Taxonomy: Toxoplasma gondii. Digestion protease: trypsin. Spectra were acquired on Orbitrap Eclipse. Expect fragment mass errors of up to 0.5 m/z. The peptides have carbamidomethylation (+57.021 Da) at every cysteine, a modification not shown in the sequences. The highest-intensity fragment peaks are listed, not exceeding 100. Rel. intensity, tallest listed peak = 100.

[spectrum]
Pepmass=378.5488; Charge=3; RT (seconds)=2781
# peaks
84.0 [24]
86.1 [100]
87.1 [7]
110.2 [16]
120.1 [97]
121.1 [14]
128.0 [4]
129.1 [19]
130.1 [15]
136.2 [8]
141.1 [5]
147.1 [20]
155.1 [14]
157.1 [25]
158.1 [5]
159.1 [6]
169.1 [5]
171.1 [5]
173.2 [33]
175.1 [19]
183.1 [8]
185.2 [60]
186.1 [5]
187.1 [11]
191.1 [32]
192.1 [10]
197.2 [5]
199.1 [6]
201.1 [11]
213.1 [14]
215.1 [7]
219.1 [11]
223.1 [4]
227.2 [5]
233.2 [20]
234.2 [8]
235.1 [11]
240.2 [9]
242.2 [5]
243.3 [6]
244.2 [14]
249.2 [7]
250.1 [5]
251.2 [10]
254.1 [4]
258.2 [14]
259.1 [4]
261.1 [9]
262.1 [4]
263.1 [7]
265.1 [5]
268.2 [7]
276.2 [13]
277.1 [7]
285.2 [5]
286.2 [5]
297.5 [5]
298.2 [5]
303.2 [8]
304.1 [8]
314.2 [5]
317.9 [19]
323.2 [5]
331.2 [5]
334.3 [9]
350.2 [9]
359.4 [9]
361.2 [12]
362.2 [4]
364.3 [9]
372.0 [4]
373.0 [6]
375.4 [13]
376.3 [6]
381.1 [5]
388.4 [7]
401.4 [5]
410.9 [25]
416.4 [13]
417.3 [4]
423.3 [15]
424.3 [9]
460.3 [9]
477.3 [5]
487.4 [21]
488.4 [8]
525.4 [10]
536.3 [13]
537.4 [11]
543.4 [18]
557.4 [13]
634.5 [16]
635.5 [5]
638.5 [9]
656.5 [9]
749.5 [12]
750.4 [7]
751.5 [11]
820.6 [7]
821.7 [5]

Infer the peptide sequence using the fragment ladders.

A neutral mass of 1132.625 Da follows from the precursor at m/z 378.5488 with charge 3+.

Beginning at water plus a proton (19.018), read the y ions from the C-terminus:
y1 175.1: +156.1 = R
y2 303.2: +128.1 = K/Q
y4 487.4: +184.2 = a gap that may be A + L/I, or P + S (this step gives no order)
y5 634.5: +147.1 = F
y6 749.5: +115.0 = D
y7 820.6: +71.1 = A
Intact peptide (MH+) less the final y ion: 313.0 = an unread stretch

b series | from N-terminus | start H+ (1.007):
b2 201.1: +200.1 = a gap that may be A + E, or L/I + S, or T + V (this step gives no order)
b3 314.2: +113.1 = L/I

Result: {200.1}LADF{184.2}(K/Q)R, incomplete where a mass is shown. L stands for leucine or isoleucine, which have the same mass.

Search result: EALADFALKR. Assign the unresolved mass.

200.1 Da is EA, whose residues add up to 200.080.
184.2 Da is AL, whose residues add up to 184.121.
Whole peptide: calculated 1132.624 Da, measured 1132.625.

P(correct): 99%
Explained peaks:
86.1	immonium L/I
120.1	immonium F
173.2	a2
410.9	y7^2+
157.1	y1-18
487.4	y4
317.9	y5^2+
175.1	y1
634.5	y5
375.4	y6^2+
416.4	y3 or b8^2+
749.5	y6
201.1	b2
303.2	y2
488.4	y4 13C
183.1	b2-18
820.6	y7
750.4	y6 13C
635.5	y5 13C
314.2	b3
821.7	y7 13C